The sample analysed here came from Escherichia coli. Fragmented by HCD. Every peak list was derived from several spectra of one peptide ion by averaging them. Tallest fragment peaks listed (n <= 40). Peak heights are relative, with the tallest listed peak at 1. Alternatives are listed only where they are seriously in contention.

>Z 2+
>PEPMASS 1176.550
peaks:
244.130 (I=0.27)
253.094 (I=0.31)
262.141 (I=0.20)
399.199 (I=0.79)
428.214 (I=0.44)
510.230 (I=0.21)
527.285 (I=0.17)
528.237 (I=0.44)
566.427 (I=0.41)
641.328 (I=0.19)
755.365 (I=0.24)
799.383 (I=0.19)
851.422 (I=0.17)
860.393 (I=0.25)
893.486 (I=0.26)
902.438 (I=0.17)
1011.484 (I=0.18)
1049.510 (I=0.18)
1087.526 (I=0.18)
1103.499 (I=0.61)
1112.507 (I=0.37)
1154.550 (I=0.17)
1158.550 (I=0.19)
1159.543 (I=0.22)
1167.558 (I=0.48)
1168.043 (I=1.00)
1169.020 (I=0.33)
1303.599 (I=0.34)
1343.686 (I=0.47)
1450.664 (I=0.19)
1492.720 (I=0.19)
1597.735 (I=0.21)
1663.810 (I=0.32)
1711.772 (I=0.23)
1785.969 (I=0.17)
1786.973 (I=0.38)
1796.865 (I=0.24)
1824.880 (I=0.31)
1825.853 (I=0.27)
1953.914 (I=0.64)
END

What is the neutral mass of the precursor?
Neutral mass: 2351.085 Da; formula: (m/z − 1.00728) × 2.

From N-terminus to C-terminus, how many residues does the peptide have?
The peptide is 19 residues long.

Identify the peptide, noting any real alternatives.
{"TMELNRDNLSEFFNIEHDK": "99%"}

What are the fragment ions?
262.141 = y2, 399.199 = y3, 528.237 = y4, 641.328 = y5, 755.365 = y6, 902.438 = y7, 1049.510 = y8, 1492.720 = y12, 860.393 = b7, 1087.526 = b9, 1303.599 = b11, 1450.664 = b12, 1597.735 = b13, 799.383 = b13²⁺, 1711.772 = b14, 1824.880 = b15, 1953.914 = b16, 1103.499 = b18²⁺, 244.130 = y2-H2O, 510.230 = y4-H2O, 1796.865 = a15, 1167.558 = precursor-H2O²⁺, 1168.043 = precursor-NH3²⁺, 253.094 = internal-HD, 1825.853 = b15+i

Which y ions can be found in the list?
y2, y3, y4, y5, y6, y7, y8 and y12.

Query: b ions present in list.
b7, b9, b11, b12, b13, b14, b15, b16 and b18.

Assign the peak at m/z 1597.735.
The annotation at m/z 1597.735 is b13, which stands for the first 13 residues (TMELNRDNLSEFF), charge 1+.

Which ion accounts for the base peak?
The m/z 1168.043 peak is precursor-NH3²⁺, meaning the whole peptide after loss of ammonia.